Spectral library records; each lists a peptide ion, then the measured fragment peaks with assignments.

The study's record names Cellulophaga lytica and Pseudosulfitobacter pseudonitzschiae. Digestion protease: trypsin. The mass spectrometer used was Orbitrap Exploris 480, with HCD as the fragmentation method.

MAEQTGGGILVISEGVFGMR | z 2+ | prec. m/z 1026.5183
101.072 / 6 [immonium Q]
120.081 / 15 [immonium F]
129.103 / 10
130.144 / 5
136.064 / 6
136.075 / 27
147.113 / 7
175.090 / 9 [a2]
175.120 / 11 [y1]
201.087 / 7 [int. AE]
203.085 / 14 [b2]
212.105 / 8 [int. QT-H2O]
230.114 / 6 [int. QT]
240.098 / 10 [int. EQ-H2O]
244.095 / 6
249.161 / 10
258.110 / 16 [int. EQ]
272.166 / 33
277.155 / 8
329.146 / 12 [int. AEQ]
332.127 / 24 [b3]
341.143 / 7
349.155 / 13
363.182 / 18 [y3]
365.222 / 5
385.252 / 23
391.197 / 8
412.181 / 6
428.174 / 5
432.197 / 6
460.189 / 12 [b4]
488.164 / 7
493.285 / 6
497.239 / 7
502.268 / 5
505.249 / 5
510.250 / 26 [y4]
512.213 / 6
544.232 / 7
561.234 / 11 [b5]
569.376 / 8
609.314 / 5 [y5]
625.287 / 7
640.362 / 5
666.343 / 31 [y6]
684.407 / 6
714.301 / 10 [b8-H2O]
732.298 / 16 [b8]
795.384 / 20 [y7]
817.373 / 5
827.385 / 13 [b9-H2O]
831.479 / 8
840.441 / 5
843.465 / 6
845.385 / 15 [b9]
851.953 / 7 [y17-H2O 2+]
852.464 / 11
882.417 / 97 [y8]
899.436 / 6
940.449 / 7 [b10-H2O]
942.494 / 6
958.477 / 12 [b10]
960.513 / 6
969.514 / 6
970.461 / 5
995.501 / 100 [y9]
1004.447 / 7
1004.962 / 6
1005.468 / 9
1017.508 / 12 [p-H2O 2+]
1018.025 / 10
1019.556 / 6
1039.531 / 8 [b11-H2O]
1057.535 / 10 [b11]
1074.549 / 20
1084.550 / 7
1089.609 / 5
1090.614 / 7
1094.568 / 67 [y10]
1175.603 / 34
1205.619 / 14
1207.655 / 88 [y11]
1247.604 / 12
1288.678 / 12
1304.628 / 8
1318.642 / 11
1319.630 / 6
1320.725 / 17 [y12]
1334.743 / 7
1377.768 / 20 [y13]
1403.706 / 10
1404.720 / 10
1419.689 / 9
1434.790 / 32 [y14]
1491.805 / 57 [y15]
1520.734 / 11
1533.743 / 10
1592.844 / 30 [y16]
1667.800 / 7
1668.819 / 8
Confidence: very high, 99%

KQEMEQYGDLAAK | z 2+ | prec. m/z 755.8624
101.071 / 7 [immonium Q]
101.107 / 10 [a1]
118.660 / 4
129.102 / 100 [y1-H2O]
130.086 / 13 [y1-NH3]
136.076 / 8 [immonium Y]
147.113 / 40 [y1]
175.120 / 6
197.128 / 4
200.139 / 9 [y2-H2O]
201.124 / 4 [y2-NH3]
205.097 / 7
212.141 / 5
213.123 / 4
218.150 / 44 [y2]
222.124 / 9
239.150 / 19 [b2-H2O]
240.134 / 24 [b2-NH3]
241.081 / 3
242.152 / 4
257.160 / 19 [b2]
258.108 / 13 [int. QE]
289.188 / 30 [y3]
299.097 / 4
322.187 / 8
326.169 / 7
336.120 / 6 [int. YGD]
368.192 / 10 [b3-H2O]
369.177 / 4 [b3-NH3]
372.124 / 5
386.205 / 13 [b3]
389.148 / 10 [int. QEM]
397.208 / 4
402.271 / 38 [y4]
425.242 / 5
430.300 / 7
435.186 / 4
441.247 / 4
474.225 / 4
489.214 / 3
496.275 / 14
517.233 / 7
555.232 / 16 [b9 2+]
574.323 / 31 [y6]
609.372 / 15
611.779 / 7 [b10 2+]
613.613 / 3
627.359 / 8
646.288 / 16 [b5]
648.323 / 4
656.400 / 4
663.331 / 4
682.819 / 18 [b12 2+]
683.303 / 12 [y12-NH3 2+]
691.816 / 8 [y12 2+]
719.370 / 6 [y7-H2O]
737.379 / 42 [y7]
738.353 / 12
738.836 / 7
739.338 / 8
745.873 / 4
746.356 / 5
746.863 / 19 [p-H2O 2+]
747.353 / 43 [p-NH3 2+]
774.340 / 17 [b6]
847.435 / 5 [y8-H2O]
848.410 / 11 [y8-NH3]
865.441 / 26 [y8]
866.432 / 4
908.374 / 4
937.415 / 8 [b7]
947.416 / 4
966.376 / 4
976.470 / 11 [y9-H2O]
994.483 / 38 [y9]
1012.443 / 4
1037.435 / 6
1083.521 / 6
1092.433 / 7 [b9-NH3]
1109.458 / 56 [b9]
1125.527 / 40 [y10]
1136.547 / 4
1196.614 / 6
1222.543 / 10 [b10]
1236.558 / 13 [y11-H2O]
1254.565 / 82 [y11]
1262.906 / 5
1276.582 / 5
1293.562 / 18 [b11]
1294.592 / 8
1364.616 / 22 [b12]
1365.599 / 24 [y12-NH3]
1382.618 / 30 [y12]
Confidence: very high, 99%